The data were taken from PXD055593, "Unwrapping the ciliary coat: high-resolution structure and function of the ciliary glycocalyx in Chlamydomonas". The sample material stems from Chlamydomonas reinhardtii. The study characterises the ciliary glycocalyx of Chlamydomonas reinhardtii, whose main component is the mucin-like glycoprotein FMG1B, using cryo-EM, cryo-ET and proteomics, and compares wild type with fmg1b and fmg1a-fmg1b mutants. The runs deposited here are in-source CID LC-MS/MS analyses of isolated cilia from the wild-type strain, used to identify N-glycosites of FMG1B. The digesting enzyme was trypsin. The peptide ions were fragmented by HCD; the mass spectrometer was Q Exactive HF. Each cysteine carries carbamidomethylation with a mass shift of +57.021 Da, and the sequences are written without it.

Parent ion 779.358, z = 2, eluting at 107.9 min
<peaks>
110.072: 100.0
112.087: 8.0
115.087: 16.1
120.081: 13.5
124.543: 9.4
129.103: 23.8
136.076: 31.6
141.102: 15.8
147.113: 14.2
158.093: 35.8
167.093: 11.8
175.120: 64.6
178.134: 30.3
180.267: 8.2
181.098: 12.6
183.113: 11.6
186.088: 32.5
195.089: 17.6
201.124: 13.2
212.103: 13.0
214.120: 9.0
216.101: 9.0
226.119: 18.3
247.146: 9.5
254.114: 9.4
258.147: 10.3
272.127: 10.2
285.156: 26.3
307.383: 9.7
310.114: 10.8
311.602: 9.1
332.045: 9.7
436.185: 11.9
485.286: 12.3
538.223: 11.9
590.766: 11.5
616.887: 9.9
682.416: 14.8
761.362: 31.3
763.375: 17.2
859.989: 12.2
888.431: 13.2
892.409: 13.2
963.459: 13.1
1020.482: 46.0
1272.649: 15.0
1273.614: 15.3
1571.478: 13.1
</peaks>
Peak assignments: {"immonium H": 110.072, "immonium R-NH3": 112.087, "y1-NH3": 158.093, "y1": 175.120, "a2": 201.124, "internal DGH": 310.114, "b5": 538.223, "y6": 763.375, "y7": 892.409, "y8": 963.459, "y9": 1020.482}
Top hit: LDDGHGAEELSQMR [85%] or anything else [15%]
Modifications: none; Chemical formula: C62H100N20O25S; Calculated monoisotopic mass: 1556.6889 Da; Share of listed intensity explained: 38%; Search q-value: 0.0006; Source protein: MIR domain-containing protein (CHLRE_16g665450v5, A0A2K3CTW4); Residues: 2023-2036; Organism: Chlamydomonas reinhardtii; Peptide ends: one end was not made by the enzyme; Order taken from the database: L1-H5, E9-M13